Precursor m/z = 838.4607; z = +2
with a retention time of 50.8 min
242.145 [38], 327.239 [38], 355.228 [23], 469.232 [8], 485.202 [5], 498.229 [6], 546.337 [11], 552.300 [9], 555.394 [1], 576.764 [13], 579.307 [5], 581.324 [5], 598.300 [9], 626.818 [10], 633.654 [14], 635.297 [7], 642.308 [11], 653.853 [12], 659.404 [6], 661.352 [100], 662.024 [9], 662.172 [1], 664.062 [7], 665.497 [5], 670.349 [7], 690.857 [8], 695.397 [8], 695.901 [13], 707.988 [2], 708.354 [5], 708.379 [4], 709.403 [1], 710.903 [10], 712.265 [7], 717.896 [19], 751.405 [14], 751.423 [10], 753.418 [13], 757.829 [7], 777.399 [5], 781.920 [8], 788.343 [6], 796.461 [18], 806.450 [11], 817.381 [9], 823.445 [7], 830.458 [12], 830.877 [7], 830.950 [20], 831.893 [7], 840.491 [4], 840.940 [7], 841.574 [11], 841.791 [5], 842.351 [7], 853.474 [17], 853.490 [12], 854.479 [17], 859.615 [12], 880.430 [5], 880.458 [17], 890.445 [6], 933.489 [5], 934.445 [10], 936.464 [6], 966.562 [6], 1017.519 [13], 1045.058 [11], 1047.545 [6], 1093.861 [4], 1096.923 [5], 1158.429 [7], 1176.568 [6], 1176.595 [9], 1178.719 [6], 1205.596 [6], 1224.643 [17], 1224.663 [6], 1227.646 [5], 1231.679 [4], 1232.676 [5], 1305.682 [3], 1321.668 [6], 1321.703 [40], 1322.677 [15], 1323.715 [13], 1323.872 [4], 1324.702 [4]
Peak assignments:
242.145 b3
327.239 a4
355.228 b4
581.324 b6
659.404 y6
661.352 y12 2+
717.896 y13 2+
753.418 y14 2+
781.920 y15 2+
796.461 y7
823.445 b8
853.490 y8
880.458 b9
966.562 y9
1017.519 b10
1224.663 y11
1231.679 b12
1232.676 b12 13C
1321.703 y12
First choice: IGAIPEEIGHLTGLQK 0.99
Molecular formula: C75H126N20O23
Mass error: -14.1 ppm
Bond coverage: 11 of 15
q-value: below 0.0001
Stretches of unproven order: L11-T12, G13-K16

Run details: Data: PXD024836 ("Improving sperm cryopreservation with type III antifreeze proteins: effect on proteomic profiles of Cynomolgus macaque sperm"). Sample conditions: organism: Macaca fascicularis; material: sperm. The digestion used trypsin. Tandem mass spectra were obtained on timsTOF Pro.